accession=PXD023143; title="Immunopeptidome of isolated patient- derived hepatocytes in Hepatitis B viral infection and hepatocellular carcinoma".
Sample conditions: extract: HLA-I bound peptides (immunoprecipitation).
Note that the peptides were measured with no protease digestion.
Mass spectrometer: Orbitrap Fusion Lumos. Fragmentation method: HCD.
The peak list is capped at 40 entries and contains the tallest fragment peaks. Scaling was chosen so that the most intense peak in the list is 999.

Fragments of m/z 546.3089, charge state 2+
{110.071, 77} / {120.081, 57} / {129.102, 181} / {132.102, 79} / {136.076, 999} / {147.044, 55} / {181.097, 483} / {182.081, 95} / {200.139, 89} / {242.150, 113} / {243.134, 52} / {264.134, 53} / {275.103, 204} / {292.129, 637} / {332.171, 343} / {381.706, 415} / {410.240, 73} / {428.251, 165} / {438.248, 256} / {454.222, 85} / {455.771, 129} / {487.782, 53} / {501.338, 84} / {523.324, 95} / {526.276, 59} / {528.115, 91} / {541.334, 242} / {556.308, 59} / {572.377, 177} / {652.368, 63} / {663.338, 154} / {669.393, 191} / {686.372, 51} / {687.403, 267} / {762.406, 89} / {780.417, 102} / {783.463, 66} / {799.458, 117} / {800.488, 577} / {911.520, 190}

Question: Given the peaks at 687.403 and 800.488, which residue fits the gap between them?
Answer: They sit 113.085 apart, and that matches leucine or isoleucine (L/I) (residue mass 113.084).

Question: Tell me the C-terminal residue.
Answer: Leucine or isoleucine, written L/I.

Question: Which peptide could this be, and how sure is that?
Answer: YQLDAKLQL
Estimated probability: 99%
Not ruled out: none found

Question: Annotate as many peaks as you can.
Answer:
y1 132.10
imm Y 136.08
int AK 200.14
y2-H2O 242.15
y2-NH3 243.13
a2 264.13
b2-NH3 275.10
b2 292.13
int LDAK 428.25
y8-H2O²⁺ 455.77
y4 501.34
y5 572.38
y6-H2O 669.39
y6 687.40
y7-NH3 783.46
y7 800.49
y8-NH3 911.52

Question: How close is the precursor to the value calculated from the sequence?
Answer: The error is +0.9 ppm relative to the theoretical m/z of 546.3084.